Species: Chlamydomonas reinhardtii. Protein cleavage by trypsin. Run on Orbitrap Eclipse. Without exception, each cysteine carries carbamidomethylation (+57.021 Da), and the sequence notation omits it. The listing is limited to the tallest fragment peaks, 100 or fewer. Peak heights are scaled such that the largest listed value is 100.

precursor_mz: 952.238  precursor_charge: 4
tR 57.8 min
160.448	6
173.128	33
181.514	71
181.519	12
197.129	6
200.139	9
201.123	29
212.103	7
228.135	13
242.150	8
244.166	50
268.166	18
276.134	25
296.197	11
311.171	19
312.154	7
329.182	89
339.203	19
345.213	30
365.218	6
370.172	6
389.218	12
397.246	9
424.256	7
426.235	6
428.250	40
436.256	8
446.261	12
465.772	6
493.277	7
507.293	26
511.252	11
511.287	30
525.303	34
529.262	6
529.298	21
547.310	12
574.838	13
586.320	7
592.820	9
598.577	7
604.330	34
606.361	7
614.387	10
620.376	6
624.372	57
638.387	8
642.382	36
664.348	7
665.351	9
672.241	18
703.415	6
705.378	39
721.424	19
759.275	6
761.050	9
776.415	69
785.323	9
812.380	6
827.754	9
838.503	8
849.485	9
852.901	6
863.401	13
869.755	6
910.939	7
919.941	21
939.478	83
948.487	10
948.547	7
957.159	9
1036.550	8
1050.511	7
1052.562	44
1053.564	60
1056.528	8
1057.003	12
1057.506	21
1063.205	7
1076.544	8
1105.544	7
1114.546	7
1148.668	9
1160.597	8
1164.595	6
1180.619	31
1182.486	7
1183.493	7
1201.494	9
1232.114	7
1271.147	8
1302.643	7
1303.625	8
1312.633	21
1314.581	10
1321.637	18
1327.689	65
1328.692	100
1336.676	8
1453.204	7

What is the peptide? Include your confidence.
1) SLQVTLPVAASVPSSGLSPADCNNIFQLYATGTTTPK, 99%

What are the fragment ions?
a2 173.128 | internal PV 197.129 | internal QV-CO 200.139 | b2 201.123 | internal QV 228.135 | internal LQ 242.150 | y2 244.166 | internal PVA 268.166 | internal FQ 276.134 | b3-H2O 311.171 | b3-NH3 312.154 | b3 329.182 | internal PVAA 339.203 | y3 345.213 | internal IFQ 389.218 | internal PVAAS 426.235 | b4 428.250 | y4 446.261 | b5-H2O 511.287 | internal PVAASV 525.303 | internal PSSGLS 529.262 | b5 529.298 | y5 547.310 | y6-H2O 586.320 | y6 604.330 | a6 614.387 | b6-H2O 624.372 | b6 642.382 | y12 2+ 664.348 | internal PADCNN 672.241 | y7 705.378 | b7-H2O 721.424 | y8 776.415 | b8 838.503 | y9 939.478 | y10 1052.562 | b12-H2O 1148.668 | y11 1180.619 | y12 1327.689 | y12 isotope 1328.692

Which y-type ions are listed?
y2, y3, y4, y5, y6, y7, y8, y9, y10, y11 and y12.

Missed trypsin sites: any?
None present.